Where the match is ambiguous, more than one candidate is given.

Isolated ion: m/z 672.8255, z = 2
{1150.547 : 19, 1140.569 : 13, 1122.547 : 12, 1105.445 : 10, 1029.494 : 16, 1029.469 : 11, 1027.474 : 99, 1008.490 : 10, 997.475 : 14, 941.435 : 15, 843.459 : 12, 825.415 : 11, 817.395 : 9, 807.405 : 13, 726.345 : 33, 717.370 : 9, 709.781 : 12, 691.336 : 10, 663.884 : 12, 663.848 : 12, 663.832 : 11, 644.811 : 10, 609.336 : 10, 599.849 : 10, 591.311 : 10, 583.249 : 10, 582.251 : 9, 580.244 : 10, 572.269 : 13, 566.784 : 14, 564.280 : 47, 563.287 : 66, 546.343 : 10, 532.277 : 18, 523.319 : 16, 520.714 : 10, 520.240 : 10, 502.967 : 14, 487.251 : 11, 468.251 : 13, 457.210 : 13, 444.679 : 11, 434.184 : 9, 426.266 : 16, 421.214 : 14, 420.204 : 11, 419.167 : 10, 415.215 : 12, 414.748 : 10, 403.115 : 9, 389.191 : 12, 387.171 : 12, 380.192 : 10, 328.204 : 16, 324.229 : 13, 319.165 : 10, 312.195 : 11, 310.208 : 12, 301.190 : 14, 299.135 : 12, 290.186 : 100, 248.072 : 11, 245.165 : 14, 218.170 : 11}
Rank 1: [+57.0215]-FLSDVYPDGFK
Conf.: 0.40
Labelled peaks: a2 = 290.186 | y9 = 1027.474 | y5 = 563.287 | y6 = 726.345 | y7-H2O = 807.405 | y10 = 1140.569 | y10-H2O = 1122.547 | y7 = 825.415 | b4 = 520.240

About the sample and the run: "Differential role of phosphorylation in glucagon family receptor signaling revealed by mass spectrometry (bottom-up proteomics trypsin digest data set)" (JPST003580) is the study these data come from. Source organism: Homo sapiens. Experimental condition: strain: FreeStyle 293-F; material: cells; treatment: biotinylated GCGR antagonist; dose: 1 µM; time: 10 min. The protease used was trypsin.